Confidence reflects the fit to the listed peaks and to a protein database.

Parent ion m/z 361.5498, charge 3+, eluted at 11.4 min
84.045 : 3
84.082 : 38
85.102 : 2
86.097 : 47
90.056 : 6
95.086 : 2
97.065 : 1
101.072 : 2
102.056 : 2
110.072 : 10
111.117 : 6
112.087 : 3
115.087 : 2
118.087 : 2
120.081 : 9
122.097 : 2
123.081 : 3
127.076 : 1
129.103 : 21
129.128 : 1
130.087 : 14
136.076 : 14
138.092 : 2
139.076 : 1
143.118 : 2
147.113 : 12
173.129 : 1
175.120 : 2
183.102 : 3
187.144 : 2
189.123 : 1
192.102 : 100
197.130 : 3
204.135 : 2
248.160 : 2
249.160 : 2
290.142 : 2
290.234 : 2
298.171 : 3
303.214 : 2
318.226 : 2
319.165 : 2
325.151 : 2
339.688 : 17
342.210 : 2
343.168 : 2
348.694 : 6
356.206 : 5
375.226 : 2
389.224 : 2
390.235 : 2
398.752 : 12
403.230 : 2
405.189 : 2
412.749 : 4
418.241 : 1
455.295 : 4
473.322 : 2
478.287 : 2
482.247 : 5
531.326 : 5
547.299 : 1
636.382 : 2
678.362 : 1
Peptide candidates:
* RTSHITVVVA [possible]
Neutral mass: 1081.628 Da
Assignments: 86.097 -> immonium L/I; 90.056 -> y1; 110.072 -> immonium H; 112.087 -> immonium R-NH3; 189.123 -> y2; 298.171 -> b5^2; 339.688 -> b6-H2O^2; 348.694 -> b6^2; 389.224 -> b7-H2O^2; 482.247 -> b4; 678.362 -> b6-H2O

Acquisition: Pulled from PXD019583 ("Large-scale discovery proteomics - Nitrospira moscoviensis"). This sample is of Nitrospira moscoviensis origin. Sample details: strain: M-1; genome: NZ_CP011801.1; material: cells; medium: NOB mineral salts medium with nitrite; setting: membrane bioreactor, steady state; extract: membrane protein fraction (DDM solubilised). Enzyme used for proteolysis: trypsin. The instrument in this experiment was Q Exactive.